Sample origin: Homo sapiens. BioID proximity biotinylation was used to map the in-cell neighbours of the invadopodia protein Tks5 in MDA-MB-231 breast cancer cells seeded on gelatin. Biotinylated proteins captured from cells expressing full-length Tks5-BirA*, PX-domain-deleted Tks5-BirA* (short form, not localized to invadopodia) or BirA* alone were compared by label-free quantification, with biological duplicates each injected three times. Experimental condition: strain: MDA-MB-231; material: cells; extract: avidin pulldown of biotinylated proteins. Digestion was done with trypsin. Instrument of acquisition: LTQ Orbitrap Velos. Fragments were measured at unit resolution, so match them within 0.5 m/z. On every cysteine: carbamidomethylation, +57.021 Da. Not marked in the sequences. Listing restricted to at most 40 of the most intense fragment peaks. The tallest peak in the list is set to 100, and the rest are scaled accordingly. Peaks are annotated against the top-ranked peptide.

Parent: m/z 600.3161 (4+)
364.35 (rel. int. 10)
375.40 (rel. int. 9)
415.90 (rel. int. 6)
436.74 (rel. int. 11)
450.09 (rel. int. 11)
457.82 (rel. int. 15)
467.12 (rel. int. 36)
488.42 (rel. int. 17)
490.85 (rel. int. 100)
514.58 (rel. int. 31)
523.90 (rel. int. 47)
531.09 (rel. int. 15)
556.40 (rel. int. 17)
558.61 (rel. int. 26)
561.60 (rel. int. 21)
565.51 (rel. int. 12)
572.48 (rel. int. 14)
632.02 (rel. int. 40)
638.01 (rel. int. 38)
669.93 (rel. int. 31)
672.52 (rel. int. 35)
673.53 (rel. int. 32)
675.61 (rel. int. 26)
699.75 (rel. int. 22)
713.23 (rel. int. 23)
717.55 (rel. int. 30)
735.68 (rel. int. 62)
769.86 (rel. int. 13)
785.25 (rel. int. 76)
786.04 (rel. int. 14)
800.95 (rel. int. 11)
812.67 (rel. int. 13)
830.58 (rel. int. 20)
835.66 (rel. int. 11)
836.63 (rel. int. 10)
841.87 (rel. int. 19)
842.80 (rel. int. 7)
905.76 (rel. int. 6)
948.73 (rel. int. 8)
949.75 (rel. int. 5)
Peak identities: 375.40: y3, 488.42: y4, 717.55: y6, 830.58: y7, 415.90: y7 2+, 450.09: b7 2+, 699.75: b11 2+, 467.12: b11 3+, 735.68: b12 2+, 490.85: b12 3+, 785.25: b13 2+, 523.90: b13 3+, 841.87: b14 2+, 561.60: b14 3+, 905.76: b15 2+, 638.01: b16 3+, 675.61: b17 3+, 572.48: y5-NH3, 812.67: y7-H2O, 713.23: b18 3+ or y18-H2O 3+
First choice: RSYRPTHPDCQAVLQTLLSR - fairly confident
Calculated monoisotopic mass: 2397.2335 Da
Error: +0.7 ppm
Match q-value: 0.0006
From protein: Trinucleotide repeat-containing gene 6B protein (TNRC6B, Q9UPQ9)
Precursor neutral mass: 2397.235 Da